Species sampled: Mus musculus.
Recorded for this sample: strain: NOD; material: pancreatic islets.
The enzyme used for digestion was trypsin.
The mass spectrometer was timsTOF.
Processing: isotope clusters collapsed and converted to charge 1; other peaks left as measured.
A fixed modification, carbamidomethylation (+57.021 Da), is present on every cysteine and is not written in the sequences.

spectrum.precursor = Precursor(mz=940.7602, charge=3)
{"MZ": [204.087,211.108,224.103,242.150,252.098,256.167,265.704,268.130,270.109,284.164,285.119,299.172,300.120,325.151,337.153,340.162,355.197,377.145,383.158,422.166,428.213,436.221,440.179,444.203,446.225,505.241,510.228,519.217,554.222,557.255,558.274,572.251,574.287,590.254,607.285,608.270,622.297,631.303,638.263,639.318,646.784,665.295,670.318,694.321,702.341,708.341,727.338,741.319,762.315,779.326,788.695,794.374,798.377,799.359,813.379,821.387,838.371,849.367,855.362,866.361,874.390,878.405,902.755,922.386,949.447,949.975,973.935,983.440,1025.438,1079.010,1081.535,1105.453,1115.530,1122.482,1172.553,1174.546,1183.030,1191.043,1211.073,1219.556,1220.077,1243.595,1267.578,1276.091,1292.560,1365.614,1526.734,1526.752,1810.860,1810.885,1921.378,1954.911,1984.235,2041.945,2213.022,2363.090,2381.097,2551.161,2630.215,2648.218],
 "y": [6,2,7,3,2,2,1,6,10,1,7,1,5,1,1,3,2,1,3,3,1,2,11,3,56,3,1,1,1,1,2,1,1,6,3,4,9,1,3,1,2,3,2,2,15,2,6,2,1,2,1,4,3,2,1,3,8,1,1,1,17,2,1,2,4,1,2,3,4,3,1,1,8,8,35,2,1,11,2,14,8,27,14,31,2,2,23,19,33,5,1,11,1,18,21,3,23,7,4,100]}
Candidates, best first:
1. DGPP(ox)GPAGNSGSP(ox)GNP(ox)GIAGP(ox)KGDAGQP(ox)GEK | moderate
Neutral mass: 2819.259 Da
Matched peaks:
211.108 → internal PP(ox)
242.150 → internal P(ox)K
252.098 → b3-H2O+
268.130 → internal GPP(ox)
270.109 → b3+
285.119 → internal P(ox)GN
299.172 → internal GP(ox)K
300.120 → internal P(ox)GE
325.151 → internal GPP(ox)G
340.162 → internal PAGN
355.197 → internal P(ox)GIA
383.158 → b4+
422.166 → b5-H2O+
428.213 → y4-H2O+
436.221 → internal PP(ox)GPA
440.179 → b5+
446.225 → y4+
510.228 → internal P(ox)GPAGN
519.217 → b6-H2O+
557.255 → y5-NH3+
558.274 → y11++
574.287 → y5+
590.254 → b7-H2O+
608.270 → b7+
622.297 → y13++
631.303 → y6+
665.295 → b8+
670.318 → y14-NH3++
702.341 → y7+
762.315 → b9-NH3+
779.326 → b9+
799.359 → y8-H2O+
838.371 → a10+
866.361 → b10+
874.390 → y9+
949.447 → y20++
973.935 → b22++
1105.453 → b13-H2O+
1115.530 → y11+
1172.553 → y12+
1191.043 → y26++
1219.556 → y27++
1243.595 → y13+
1267.578 → y28-NH3++
1276.091 → y28++
1526.752 → y16+
1810.860 → y19+
1954.911 → y21+
2041.945 → y22+
2213.022 → y24+
2363.090 → y26-H2O+
2381.097 → y26+
2551.161 → y28+
2630.215 → y29-H2O+
2648.218 → y29+